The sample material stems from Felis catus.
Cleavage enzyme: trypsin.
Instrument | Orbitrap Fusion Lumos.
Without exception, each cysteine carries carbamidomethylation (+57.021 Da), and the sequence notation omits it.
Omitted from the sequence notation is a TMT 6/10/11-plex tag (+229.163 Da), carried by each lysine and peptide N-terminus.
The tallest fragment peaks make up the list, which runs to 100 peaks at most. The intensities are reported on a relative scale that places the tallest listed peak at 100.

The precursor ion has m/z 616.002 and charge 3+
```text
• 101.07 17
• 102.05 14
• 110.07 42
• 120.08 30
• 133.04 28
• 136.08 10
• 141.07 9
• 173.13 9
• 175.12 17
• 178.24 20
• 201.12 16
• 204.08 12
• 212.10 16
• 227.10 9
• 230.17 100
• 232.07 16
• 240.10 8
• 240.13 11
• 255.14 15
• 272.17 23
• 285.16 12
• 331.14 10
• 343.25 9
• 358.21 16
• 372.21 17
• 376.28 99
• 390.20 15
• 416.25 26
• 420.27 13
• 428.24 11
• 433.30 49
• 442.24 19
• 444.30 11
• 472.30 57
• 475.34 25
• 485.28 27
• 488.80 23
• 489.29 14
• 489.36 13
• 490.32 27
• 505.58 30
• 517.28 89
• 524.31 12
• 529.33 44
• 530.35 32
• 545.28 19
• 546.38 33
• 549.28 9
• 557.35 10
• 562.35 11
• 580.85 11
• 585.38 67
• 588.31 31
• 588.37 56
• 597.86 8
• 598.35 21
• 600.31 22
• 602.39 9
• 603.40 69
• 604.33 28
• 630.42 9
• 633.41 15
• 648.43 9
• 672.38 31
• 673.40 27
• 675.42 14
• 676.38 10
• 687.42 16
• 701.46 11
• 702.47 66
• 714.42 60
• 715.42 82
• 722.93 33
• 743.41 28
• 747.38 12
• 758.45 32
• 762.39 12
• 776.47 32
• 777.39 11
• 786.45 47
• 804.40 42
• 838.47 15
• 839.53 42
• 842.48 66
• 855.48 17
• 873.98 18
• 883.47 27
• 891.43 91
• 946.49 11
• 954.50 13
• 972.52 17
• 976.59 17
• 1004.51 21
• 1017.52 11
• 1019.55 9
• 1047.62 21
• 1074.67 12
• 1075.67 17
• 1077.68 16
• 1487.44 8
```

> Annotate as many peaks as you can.
101.07	immonium Q
102.05	immonium E
120.08	immonium F
175.12	y1
230.17	cleaved tag
255.14	y2-NH3
272.17	y2
444.30	a2
472.30	b2
485.28	y4
585.38	b3
600.31	y5
714.42	b4
747.38	y6
804.40	y7
842.48	b5
891.43	y8
1004.51	y9

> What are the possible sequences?
ELLEQISGFDNVPR (very strong)

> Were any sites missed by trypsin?
The peptide contains none.